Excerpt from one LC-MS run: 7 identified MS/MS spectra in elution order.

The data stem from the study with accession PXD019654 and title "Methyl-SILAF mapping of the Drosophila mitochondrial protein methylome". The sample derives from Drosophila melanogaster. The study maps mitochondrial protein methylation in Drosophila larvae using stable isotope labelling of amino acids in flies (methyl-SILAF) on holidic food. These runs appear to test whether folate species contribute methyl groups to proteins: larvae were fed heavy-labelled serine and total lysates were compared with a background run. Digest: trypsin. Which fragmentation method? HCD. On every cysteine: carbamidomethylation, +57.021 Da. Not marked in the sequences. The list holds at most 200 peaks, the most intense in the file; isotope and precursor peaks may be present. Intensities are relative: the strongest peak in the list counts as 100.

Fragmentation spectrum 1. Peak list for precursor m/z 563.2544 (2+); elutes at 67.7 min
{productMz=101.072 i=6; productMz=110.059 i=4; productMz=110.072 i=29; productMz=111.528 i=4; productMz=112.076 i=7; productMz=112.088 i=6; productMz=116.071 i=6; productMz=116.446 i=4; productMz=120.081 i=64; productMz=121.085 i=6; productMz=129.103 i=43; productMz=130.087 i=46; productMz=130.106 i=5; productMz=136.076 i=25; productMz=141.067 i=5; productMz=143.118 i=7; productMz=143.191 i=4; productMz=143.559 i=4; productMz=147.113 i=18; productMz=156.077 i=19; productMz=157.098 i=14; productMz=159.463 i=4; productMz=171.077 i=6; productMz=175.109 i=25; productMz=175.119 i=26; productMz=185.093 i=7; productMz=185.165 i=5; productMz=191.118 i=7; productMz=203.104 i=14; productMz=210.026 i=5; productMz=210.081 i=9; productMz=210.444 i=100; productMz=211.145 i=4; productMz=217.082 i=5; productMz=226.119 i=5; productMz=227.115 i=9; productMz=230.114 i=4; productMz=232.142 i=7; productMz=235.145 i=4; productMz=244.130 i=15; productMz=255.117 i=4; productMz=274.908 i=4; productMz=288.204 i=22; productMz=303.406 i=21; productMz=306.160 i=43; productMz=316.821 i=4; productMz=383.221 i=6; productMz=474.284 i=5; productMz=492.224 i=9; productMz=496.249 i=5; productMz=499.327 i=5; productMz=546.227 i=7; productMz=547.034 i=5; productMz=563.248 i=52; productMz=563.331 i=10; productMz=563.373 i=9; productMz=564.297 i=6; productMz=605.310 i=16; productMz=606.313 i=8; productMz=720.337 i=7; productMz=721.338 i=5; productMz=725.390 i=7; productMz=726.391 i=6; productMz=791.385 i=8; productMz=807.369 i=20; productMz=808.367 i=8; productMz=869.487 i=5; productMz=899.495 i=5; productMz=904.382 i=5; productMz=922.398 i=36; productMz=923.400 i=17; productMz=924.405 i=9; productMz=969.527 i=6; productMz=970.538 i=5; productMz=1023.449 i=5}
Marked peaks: 175.12 (y1), 306.16 (y2), 492.22 (y4), 605.31 (y5), 720.34 (y6), 807.37 (y7), 922.40 (y8), 1023.45 (y9), 203.10 (b2), 904.38 (y8-H2O), 185.09 (b2-H2O), 175.11 (a2), 112.09 (R-NH3 immonium), 606.31 (y5 iso1), 721.34 (y6 iso1), 808.37 (y7 iso1), 923.40 (y8 iso1), 924.41 (y8 iso2)
Leading candidate: TTDSDLADMR with an M+1 precursor - 0.99
Modified residues: none
Formula: C43H73N13O20S
Bonds covered: 8 of 9

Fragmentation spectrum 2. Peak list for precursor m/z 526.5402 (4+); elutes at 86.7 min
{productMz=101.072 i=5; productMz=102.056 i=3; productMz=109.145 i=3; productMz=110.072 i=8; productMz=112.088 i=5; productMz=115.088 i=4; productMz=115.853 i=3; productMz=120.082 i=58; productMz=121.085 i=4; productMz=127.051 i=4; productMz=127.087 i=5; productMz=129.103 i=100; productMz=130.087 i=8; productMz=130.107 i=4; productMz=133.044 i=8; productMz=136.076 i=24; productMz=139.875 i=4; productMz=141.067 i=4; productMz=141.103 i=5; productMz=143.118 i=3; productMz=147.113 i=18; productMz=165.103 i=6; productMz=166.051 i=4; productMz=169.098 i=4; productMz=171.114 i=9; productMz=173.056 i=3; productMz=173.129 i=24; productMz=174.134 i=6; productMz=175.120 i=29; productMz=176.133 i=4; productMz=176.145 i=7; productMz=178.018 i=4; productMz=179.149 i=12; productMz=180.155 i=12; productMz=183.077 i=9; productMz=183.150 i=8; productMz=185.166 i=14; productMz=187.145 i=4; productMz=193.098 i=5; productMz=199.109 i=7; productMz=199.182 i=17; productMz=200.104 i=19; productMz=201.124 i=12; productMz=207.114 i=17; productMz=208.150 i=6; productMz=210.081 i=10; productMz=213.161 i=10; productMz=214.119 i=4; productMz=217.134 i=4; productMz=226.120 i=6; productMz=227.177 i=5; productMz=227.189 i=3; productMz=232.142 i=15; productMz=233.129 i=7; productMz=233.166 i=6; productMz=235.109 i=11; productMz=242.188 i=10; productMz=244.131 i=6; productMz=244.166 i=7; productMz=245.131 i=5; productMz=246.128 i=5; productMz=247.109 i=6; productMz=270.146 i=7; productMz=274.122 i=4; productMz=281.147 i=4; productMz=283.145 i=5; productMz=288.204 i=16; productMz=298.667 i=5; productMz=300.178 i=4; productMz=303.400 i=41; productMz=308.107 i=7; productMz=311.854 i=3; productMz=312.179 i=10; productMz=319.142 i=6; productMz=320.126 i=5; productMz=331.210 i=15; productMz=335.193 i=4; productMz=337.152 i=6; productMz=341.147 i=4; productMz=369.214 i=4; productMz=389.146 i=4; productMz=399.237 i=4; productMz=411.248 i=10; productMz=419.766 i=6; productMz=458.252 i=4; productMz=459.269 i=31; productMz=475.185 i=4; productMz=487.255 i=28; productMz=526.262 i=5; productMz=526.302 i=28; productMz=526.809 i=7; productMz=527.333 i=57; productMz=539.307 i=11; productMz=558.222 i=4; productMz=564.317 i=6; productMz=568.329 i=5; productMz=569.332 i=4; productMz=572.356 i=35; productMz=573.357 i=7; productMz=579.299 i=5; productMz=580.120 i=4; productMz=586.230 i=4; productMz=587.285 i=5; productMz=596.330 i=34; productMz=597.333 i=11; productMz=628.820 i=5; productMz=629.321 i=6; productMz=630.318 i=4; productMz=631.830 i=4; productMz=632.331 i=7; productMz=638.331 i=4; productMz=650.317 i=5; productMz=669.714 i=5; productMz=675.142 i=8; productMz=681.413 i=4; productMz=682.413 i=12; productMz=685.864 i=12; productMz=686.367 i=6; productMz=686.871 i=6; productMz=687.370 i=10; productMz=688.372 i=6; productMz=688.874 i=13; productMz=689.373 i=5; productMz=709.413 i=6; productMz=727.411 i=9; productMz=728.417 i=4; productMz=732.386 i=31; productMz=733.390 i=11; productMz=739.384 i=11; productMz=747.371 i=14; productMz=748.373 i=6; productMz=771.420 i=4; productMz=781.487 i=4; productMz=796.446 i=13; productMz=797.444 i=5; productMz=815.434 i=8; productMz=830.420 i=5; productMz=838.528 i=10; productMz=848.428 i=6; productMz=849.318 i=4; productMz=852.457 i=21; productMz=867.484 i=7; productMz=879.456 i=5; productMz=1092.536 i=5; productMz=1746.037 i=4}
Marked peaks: 175.12 (y1), 312.18 (y2), 411.25 (y3), 539.31 (y4), 596.33 (y5), 298.67 (y5++), 709.41 (y6), 796.45 (y7), 867.48 (y8), 242.19 (b2), 579.30 (y5-NH3), 101.07 (Q immonium), 102.06 (E immonium), 110.07 (H immonium), 112.09 (R-NH3 immonium), 120.08 (F immonium), 121.09 (F immonium iso1), 597.33 (y5 iso1), 797.44 (y7 iso1)
Leading candidate: LKSFEDKPFAAASIGQVHR with an M+2 precursor - 0.99
Modified residues: none
Formula: C95H149N27O27
Bonds covered: 9 of 18

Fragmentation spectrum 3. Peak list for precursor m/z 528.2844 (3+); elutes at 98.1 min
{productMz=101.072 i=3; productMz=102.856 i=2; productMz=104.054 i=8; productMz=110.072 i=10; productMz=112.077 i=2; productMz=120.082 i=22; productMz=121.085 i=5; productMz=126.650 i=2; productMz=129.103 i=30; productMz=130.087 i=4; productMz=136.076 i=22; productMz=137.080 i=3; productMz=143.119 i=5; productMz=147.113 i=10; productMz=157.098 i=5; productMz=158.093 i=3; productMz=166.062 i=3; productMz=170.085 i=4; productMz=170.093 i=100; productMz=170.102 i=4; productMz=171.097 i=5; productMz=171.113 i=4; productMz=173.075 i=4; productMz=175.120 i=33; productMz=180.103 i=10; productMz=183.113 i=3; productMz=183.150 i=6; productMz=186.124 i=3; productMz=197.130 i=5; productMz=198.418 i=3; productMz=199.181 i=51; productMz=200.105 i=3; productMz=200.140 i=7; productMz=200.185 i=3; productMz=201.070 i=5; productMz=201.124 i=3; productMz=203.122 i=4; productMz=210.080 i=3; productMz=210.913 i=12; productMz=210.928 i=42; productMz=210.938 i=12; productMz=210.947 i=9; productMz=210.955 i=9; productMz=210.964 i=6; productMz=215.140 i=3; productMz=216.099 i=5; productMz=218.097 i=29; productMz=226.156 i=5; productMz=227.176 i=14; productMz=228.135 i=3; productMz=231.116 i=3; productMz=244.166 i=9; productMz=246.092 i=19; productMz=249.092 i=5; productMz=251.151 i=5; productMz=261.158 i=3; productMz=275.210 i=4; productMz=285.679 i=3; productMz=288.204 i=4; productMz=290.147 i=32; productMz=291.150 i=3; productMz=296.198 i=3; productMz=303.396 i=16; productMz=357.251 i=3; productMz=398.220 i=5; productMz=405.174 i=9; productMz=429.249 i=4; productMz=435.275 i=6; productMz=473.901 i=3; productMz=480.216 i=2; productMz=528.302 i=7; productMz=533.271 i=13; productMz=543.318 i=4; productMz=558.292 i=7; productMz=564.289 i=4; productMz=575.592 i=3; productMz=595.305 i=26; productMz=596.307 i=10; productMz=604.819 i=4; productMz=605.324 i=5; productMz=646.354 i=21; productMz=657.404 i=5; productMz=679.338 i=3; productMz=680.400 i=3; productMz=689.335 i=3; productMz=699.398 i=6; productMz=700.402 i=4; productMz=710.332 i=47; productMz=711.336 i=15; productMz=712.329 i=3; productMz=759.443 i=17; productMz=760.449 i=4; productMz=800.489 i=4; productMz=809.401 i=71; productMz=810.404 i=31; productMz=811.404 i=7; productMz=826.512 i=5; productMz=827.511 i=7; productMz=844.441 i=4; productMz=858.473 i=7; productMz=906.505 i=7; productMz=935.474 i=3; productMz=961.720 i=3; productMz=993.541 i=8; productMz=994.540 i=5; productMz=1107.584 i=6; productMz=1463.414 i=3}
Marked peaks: 175.12 (y1), 290.15 (y2), 405.17 (y3), 533.27 (y4), 646.35 (y5), 759.44 (y6), 906.51 (y7), 993.54 (y8), 1107.58 (y9), 604.82 (y10++), 227.18 (b2), 158.09 (y1-NH3), 199.18 (a2), 104.05 (M immonium), 120.08 (F immonium), 121.09 (F immonium iso1), 200.19 (a2 iso1), 291.15 (y2 iso1), 605.32 (y10++ iso1), 760.45 (y6 iso1), 994.54 (y8 iso1)
Leading candidate: LLM[Oxidation]TNSFLLKDDR with an M+1 precursor - 0.99
Modified residues: oxidation on M3
Formula: C69H116N18O22S
Bonds covered: 11 of 12

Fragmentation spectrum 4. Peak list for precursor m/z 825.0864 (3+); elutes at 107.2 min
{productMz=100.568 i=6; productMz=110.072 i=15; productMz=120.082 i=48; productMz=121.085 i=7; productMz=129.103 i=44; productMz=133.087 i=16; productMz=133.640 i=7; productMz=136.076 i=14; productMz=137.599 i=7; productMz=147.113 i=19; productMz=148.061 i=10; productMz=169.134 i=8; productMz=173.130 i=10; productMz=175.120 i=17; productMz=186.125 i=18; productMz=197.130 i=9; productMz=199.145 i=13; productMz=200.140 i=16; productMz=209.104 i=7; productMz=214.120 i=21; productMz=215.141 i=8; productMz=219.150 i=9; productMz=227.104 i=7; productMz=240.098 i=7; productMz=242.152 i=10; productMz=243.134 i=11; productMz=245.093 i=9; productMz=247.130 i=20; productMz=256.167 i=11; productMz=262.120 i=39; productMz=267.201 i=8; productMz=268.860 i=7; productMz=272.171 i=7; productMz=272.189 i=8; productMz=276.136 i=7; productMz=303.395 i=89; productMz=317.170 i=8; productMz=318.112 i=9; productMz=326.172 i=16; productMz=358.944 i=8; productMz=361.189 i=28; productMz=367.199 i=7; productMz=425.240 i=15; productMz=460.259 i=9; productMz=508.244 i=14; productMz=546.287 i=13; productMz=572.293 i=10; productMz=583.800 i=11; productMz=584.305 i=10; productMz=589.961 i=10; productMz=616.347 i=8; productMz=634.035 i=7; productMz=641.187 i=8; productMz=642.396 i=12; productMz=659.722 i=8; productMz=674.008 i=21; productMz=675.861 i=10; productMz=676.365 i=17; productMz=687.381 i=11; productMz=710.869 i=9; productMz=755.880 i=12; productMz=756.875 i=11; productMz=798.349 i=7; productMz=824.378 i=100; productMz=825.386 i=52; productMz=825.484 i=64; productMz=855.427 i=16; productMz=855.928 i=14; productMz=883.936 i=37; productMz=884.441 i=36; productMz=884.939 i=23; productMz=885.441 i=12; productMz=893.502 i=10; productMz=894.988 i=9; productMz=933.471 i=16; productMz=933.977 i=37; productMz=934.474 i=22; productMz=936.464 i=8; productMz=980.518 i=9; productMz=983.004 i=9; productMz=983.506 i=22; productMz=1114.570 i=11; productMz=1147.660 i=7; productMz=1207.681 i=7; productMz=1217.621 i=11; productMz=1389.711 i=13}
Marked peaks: 148.06 (y1), 247.13 (y2), 508.24 (y4), 272.17 (b5++), 642.40 (b6), 893.50 (b8), 583.80 (b11++), 675.86 (b13++), 755.88 (b14++), 855.43 (b16++), 883.94 (b17++), 933.47 (b18++), 983.00 (b19++), 256.17 (int GVV), 361.19 (int VFN), 460.26 (int VVFN), 110.07 (H immonium), 120.08 (F immonium), 121.09 (F immonium iso1), 584.31 (b11++ iso1), 676.37 (b13++ iso1), 855.93 (b16++ iso1), 884.44 (b17++ iso1), 884.94 (b17++ iso2), 885.44 (b17++ iso3), 933.98 (b18++ iso1), 934.47 (b18++ iso2), 983.51 (b19++ iso1)
Leading candidate: RATITVNHSGELACAQGVVFNVE with an M+1 precursor - 0.99
Modified residues: only the fixed ones
Formula: C105H170N32O35S
Bonds covered: 12 of 22

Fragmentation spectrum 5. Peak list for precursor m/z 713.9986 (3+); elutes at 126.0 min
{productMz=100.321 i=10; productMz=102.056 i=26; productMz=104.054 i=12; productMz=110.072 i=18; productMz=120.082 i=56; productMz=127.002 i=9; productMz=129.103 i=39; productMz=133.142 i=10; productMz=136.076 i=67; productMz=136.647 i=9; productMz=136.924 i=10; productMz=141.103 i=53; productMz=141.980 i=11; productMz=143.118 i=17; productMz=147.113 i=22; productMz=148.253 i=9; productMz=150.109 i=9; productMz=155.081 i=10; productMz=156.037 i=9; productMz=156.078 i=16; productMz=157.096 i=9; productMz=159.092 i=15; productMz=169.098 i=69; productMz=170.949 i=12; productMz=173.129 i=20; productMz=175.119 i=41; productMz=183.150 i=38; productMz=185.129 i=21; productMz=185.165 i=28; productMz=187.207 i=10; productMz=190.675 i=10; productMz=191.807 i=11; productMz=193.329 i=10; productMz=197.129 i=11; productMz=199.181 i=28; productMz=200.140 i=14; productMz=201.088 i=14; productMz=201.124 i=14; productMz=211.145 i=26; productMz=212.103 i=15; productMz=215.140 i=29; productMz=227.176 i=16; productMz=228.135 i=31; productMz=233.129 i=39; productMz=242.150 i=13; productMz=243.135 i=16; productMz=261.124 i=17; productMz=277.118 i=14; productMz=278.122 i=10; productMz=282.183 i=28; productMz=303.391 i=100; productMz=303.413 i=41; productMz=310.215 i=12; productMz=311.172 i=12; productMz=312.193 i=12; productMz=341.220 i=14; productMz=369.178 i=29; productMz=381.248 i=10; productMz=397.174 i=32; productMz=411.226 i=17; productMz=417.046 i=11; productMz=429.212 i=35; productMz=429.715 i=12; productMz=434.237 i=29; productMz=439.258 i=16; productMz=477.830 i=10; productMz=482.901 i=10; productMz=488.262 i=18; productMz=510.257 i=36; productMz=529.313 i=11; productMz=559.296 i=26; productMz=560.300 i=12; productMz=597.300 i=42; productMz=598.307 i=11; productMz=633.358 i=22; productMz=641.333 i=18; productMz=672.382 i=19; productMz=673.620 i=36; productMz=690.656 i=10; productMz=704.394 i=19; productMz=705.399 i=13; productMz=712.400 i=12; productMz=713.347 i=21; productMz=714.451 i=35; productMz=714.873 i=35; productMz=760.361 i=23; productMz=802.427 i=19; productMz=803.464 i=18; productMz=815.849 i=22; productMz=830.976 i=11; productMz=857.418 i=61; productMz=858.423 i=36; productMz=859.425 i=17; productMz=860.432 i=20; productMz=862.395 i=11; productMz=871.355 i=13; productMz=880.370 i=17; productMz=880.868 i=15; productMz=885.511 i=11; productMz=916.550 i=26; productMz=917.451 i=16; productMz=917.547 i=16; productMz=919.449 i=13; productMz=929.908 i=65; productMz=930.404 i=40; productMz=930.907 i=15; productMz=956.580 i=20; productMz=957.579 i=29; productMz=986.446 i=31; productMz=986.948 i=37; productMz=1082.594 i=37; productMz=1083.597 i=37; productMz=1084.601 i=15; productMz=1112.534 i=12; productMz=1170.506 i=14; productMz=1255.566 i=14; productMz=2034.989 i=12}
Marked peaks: 175.12 (y1), 434.24 (y4), 597.30 (y5), 760.36 (y6), 857.42 (y7), 429.21 (y7++), 815.85 (y14++), 880.37 (y15++), 929.91 (y16++), 986.45 (y17++), 169.10 (b2), 282.18 (b3), 381.25 (b4), 641.33 (b6), 917.45 (b8), 871.36 (y15-H2O++), 141.10 (a2), 310.22 (int PIV), 439.26 (int PIVE), 102.06 (E immonium), 104.05 (M immonium), 120.08 (F immonium), 136.08 (Y immonium), 429.72 (y7++ iso1), 598.31 (y5 iso1), 858.42 (y7 iso1), 859.43 (y7 iso2), 880.87 (y15++ iso1), 930.40 (y16++ iso1), 930.91 (y16++ iso2), 986.95 (y17++ iso1)
Leading candidate: APIVEMFEAEGSPYYSTAR with a sodium ion in place of a proton (+21.982 Da); the site is not settled - 0.90

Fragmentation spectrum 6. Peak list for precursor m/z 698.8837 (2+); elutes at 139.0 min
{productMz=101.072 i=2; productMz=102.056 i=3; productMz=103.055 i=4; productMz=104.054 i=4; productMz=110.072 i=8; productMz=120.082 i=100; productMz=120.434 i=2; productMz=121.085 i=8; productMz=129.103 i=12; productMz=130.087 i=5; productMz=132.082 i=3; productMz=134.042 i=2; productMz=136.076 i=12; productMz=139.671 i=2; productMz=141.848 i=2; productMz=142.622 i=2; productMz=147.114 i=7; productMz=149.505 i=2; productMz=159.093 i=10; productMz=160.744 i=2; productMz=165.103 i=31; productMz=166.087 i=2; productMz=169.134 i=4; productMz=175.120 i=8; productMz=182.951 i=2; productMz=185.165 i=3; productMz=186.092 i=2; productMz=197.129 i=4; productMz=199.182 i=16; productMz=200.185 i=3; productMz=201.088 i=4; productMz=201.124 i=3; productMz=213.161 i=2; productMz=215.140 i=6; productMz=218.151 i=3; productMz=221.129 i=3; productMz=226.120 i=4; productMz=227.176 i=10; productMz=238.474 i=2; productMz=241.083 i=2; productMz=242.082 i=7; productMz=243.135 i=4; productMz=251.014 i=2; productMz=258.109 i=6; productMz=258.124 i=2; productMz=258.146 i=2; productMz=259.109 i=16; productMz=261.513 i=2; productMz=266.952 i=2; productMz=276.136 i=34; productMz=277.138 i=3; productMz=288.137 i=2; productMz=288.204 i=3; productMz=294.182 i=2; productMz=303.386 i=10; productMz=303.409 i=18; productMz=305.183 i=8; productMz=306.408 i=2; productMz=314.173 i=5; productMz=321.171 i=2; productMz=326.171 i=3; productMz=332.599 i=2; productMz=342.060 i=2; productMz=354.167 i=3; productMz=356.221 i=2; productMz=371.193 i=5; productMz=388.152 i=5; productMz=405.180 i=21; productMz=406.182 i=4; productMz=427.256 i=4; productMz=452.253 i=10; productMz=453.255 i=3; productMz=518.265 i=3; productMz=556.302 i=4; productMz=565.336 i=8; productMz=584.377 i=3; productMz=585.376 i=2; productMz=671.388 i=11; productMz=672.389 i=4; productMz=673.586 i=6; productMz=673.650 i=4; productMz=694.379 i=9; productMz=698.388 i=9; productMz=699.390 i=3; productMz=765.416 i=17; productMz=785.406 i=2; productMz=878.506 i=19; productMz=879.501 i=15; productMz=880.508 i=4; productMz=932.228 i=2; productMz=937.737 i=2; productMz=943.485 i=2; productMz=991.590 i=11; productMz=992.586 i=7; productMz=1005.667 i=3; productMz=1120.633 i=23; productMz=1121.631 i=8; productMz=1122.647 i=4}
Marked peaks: 147.11 (y1), 218.15 (y2), 305.18 (y3), 452.25 (y4), 565.34 (y5), 694.38 (y6), 765.42 (y7), 878.51 (y8), 991.59 (y9), 1120.63 (y10), 276.14 (b2), 405.18 (b3), 518.27 (b4), 129.10 (y1-H2O), 130.09 (y1-NH3), 201.12 (y2-NH3), 258.12 (b2-H2O), 259.11 (b2-NH3), 388.15 (b3-NH3), 698.39 (parent++), 199.18 (int IL-CO), 201.09 (int AE), 215.14 (int EI-CO), 227.18 (int IL), 243.14 (int EI), 258.11 (int QE), 314.17 (int LAE), 356.22 (int EIL), 371.19 (int QEI), 427.26 (int EILA), 101.07 (Q immonium), 102.06 (E immonium), 120.08 (F immonium), 121.09 (F immonium iso1), 200.19 (int IL-CO iso1), 277.14 (b2 iso1), 406.18 (b3 iso1), 453.26 (y4 iso1), 879.50 (y8 iso1), 880.51 (y8 iso2), 992.59 (y9 iso1), 1121.63 (y10 iso1)
Leading candidate: FQEILAEIFSAK with an M+1 precursor - 0.99
Modified residues: none
Formula: C66H102N14O19
Bonds covered: 10 of 11

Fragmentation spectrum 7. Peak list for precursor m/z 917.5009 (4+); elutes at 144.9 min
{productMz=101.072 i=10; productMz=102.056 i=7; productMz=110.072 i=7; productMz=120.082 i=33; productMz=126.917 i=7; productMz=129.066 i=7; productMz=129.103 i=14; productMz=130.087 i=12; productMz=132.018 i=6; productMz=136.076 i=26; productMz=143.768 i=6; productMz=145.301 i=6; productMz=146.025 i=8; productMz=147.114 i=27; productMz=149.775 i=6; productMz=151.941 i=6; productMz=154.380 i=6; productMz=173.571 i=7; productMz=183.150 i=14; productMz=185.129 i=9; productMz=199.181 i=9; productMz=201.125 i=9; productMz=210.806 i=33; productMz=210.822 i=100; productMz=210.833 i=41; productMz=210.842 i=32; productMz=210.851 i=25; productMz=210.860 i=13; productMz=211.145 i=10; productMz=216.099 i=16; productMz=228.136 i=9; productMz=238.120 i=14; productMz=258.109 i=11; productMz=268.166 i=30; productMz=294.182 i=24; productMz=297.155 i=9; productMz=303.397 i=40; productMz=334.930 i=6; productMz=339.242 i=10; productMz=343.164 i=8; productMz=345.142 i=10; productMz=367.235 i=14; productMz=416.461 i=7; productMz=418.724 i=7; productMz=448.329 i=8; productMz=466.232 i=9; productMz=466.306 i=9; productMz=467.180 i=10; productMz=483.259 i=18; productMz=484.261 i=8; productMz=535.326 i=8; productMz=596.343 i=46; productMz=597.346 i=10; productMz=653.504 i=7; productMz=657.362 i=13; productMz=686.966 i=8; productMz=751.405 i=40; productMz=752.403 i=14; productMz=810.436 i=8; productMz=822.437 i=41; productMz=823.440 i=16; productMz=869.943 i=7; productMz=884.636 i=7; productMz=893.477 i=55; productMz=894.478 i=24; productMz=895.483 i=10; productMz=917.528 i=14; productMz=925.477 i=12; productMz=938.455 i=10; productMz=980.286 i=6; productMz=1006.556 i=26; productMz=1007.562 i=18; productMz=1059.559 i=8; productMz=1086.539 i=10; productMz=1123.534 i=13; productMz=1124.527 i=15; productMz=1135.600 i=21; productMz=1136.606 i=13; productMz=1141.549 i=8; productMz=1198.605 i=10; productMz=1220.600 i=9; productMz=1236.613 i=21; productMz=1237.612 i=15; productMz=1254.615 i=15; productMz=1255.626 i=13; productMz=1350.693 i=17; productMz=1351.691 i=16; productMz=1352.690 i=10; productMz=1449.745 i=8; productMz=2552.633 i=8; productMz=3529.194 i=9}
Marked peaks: 147.11 (y1), 294.18 (y2), 535.33 (y4), 268.17 (y4++), 751.41 (y6), 822.44 (y7), 893.48 (y8), 1006.56 (y9), 1135.60 (y10), 1350.69 (y12), 1449.75 (y13), 1141.55 (b10), 1254.62 (b11), 925.48 (b17++), 129.10 (y1-H2O), 130.09 (y1-NH3), 467.18 (b4-H2O), 938.46 (b8-H2O), 1123.53 (b10-H2O), 1124.53 (b10-NH3), 1236.61 (b11-H2O), 102.06 (a1), 345.14 (int SQE), 367.24 (int PLGV), 466.31 (int PLGVV), 483.26 (int PASIN), 596.34 (int PASINI), 101.07 (Q immonium), 120.08 (F immonium), 484.26 (int PASIN iso1), 597.35 (int PASINI iso1), 752.40 (y6 iso1), 823.44 (y7 iso1), 894.48 (y8 iso1), 895.48 (y8 iso2), 1007.56 (y9 iso1), 1136.61 (y10 iso1), 1237.61 (b11-H2O iso1), 1255.63 (b11 iso1), 1351.69 (y12 iso1), 1352.69 (y12 iso2)
Leading candidate: EPEELKETGQIPASINIPLGVVSQELAASEQLFK with an M+2 precursor - 0.85
Modified residues: none
Formula: C163H266N40O55
Bonds covered: 13 of 33